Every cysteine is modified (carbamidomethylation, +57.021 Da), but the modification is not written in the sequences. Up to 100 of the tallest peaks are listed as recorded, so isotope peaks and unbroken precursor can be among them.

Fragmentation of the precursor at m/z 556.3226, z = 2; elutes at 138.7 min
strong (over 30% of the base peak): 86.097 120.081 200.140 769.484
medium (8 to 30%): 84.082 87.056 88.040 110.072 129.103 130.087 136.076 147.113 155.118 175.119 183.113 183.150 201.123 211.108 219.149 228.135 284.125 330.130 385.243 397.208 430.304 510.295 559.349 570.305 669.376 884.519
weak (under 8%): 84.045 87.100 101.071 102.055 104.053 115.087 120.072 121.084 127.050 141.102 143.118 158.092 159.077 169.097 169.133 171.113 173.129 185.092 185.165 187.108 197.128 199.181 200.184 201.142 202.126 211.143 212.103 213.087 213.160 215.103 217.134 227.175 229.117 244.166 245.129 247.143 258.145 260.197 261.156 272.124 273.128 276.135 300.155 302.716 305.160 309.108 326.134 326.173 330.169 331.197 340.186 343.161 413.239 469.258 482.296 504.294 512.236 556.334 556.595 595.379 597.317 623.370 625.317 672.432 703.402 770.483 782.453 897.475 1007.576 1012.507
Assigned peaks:
m/z 84.045: E-H2O immonium
m/z 84.082: K-NH3 immonium
m/z 86.097: L/I immonium
m/z 87.056: a1
m/z 87.100: L/I immonium isotope
m/z 88.040: D immonium
m/z 102.055: E immonium
m/z 129.103: y1-H2O
m/z 130.087: y1-NH3
m/z 143.118: internal GL-CO
m/z 147.113: y1
m/z 171.113: internal GL
m/z 183.150: internal PI-CO
m/z 185.092: internal DP-CO
m/z 199.181: internal LL-CO
m/z 200.140: a2
m/z 200.184: internal LL-CO isotope
m/z 201.123: internal LD-CO
m/z 201.142: a2 isotope
m/z 202.126: internal LD-CO isotope
m/z 211.108: b2-NH3
m/z 211.143: internal PI
m/z 213.087: internal DP
m/z 227.175: internal LL
m/z 228.135: b2
m/z 229.117: internal LD
m/z 260.197: y2
m/z 300.155: internal IEG
m/z 326.134: b3-NH3
m/z 326.173: internal LDP
m/z 340.186: internal PIE
m/z 343.161: b3
m/z 385.243: y7++
m/z 397.208: internal PIEG
m/z 413.239: internal IEGL
m/z 430.304: y4
m/z 510.295: internal PIEGL
m/z 559.349: y5
m/z 672.432: y6
m/z 769.484: y7
m/z 770.483: y7 isotope
m/z 884.519: y8
Peptide candidates:
* NLDPIEGLLK (firm, 99%)
Mods: none | Error: +2.0 ppm | Intensity explained: 62% | Cleavages seen: 7 of 9 | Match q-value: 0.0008 | Protein's organism: Caenorhabditis elegans | Residues whose order the peaks leave open: N1-L2, G7-L8

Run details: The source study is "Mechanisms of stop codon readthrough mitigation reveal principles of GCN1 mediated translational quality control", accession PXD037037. The study's record names Caenorhabditis elegans and Homo sapiens. Proteolysis: trypsin. Note that the data were acquired on Q Exactive HF with HCD fragmentation.